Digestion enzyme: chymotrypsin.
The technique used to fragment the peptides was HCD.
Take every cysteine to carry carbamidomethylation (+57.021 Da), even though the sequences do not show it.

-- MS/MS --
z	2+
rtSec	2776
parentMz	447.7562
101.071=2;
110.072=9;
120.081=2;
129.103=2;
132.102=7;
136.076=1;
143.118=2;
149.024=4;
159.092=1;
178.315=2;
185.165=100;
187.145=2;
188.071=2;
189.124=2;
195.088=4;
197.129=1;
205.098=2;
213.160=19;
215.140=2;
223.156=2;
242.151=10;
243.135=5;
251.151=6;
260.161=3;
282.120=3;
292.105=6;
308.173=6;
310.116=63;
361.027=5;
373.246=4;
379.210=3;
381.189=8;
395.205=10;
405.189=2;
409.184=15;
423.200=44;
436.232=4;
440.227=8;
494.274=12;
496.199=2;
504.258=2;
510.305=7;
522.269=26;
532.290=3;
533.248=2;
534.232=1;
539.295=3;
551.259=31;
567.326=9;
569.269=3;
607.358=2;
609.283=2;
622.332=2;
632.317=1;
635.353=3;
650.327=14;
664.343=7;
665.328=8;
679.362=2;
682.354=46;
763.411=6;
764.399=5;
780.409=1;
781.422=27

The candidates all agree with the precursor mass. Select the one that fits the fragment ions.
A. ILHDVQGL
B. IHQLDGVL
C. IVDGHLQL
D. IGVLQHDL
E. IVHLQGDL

It's C: IVDGHLQL. The counts of b and y ions that match are 4 for A, 6 for B, 11 for C, 3 for D and 5 for E.

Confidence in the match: high, 99%
Assignments: 101.071 immonium Q; 110.072 immonium H; 132.102 y1; 185.165 a2; 195.088 internal GH; 213.160 b2; 223.156 internal HL-CO; 242.151 y2-H2O; 243.135 y2-NH3; 251.151 internal HL; 260.161 y2; 308.173 internal GHL; 310.116 internal DGH; 373.246 y3; 379.210 internal HLQ; 409.184 internal VDGH; 423.200 internal DGHL; 436.232 internal GHLQ; 494.274 a5; 504.258 b5-H2O; 510.305 y4; 522.269 b5; 567.326 y5; 607.358 a6; 635.353 b6; 664.343 y6-H2O; 665.328 y6-NH3; 682.354 y6; 763.411 b7; 764.399 y7-NH3; 781.422 y7